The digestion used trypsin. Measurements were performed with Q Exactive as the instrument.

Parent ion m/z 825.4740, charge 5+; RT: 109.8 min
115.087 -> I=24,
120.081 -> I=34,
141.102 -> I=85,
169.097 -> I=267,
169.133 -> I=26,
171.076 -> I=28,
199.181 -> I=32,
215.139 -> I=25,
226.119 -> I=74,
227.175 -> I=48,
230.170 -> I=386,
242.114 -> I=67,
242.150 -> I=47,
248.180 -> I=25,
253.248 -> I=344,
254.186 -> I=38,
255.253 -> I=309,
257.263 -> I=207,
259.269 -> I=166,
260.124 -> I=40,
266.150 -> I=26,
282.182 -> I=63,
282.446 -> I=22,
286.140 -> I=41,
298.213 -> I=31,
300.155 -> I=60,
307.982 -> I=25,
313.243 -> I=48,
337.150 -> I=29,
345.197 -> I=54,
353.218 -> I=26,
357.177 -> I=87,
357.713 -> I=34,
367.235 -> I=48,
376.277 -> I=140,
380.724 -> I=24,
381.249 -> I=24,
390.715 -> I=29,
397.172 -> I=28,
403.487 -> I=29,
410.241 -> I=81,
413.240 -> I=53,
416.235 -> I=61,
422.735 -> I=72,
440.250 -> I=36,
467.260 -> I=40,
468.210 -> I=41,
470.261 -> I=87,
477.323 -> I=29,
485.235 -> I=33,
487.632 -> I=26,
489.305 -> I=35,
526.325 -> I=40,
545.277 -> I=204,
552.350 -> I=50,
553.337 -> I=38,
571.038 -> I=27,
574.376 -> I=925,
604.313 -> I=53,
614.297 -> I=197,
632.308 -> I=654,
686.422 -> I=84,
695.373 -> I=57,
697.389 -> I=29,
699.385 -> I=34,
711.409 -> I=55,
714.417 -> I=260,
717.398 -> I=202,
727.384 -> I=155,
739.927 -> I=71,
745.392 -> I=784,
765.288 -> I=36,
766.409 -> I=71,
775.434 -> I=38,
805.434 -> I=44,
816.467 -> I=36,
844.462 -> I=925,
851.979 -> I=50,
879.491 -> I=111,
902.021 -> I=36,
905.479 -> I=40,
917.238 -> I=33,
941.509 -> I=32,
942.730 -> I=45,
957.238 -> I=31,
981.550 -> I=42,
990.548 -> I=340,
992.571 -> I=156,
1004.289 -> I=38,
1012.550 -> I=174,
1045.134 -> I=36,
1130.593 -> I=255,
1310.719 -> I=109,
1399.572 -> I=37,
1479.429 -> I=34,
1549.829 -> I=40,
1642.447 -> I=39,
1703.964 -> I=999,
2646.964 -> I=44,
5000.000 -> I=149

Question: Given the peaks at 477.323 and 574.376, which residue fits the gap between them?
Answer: The interval measures 97.053 and matches proline (P), residue mass 97.053.

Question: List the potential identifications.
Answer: (tmt)-DAESIVPAIQGIDALIILTSAVPQMK(tmt)PGFDPTK(tmt), probability 0.99

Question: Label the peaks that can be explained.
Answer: imm F 120.081 | internal PA-CO 141.102 | internal PA 169.097 | internal LI-CO 199.181 | internal LT 215.139 | internal PQ 226.119 | internal LI 227.175 | intact tag 230.170 | internal TSA-H2O 242.114 | internal IQ 242.150 | internal TSA 260.124 | internal PAI 282.182 | internal GID 286.140 | internal ALI 298.213 | internal IDA 300.155 | b1 345.197 | internal GIDA 357.177 | y1 376.277 | internal IVPA 381.249 | internal PAIQ 410.241 | internal IDAL 413.240 | b2 416.235 | internal PAIQG 467.260 | y2 477.323 | internal MK(tmt) 489.305 | b3 545.277 | y3 574.376 | a4 604.313 | b4-H2O 614.297 | b4 632.308 | internal PQMK(tmt) 714.417 | a5 717.398 | b5-H2O 727.384 | y9++ 739.927 | b5 745.392 | a6 816.467 | b6 844.462 | y12++ 902.021 | b7 941.509 | y7 990.548 | b8 1012.550 | b11 1310.719 | y11 1703.964

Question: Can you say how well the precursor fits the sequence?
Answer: Theoretical m/z = 825.4725, thus error = +1.9 ppm.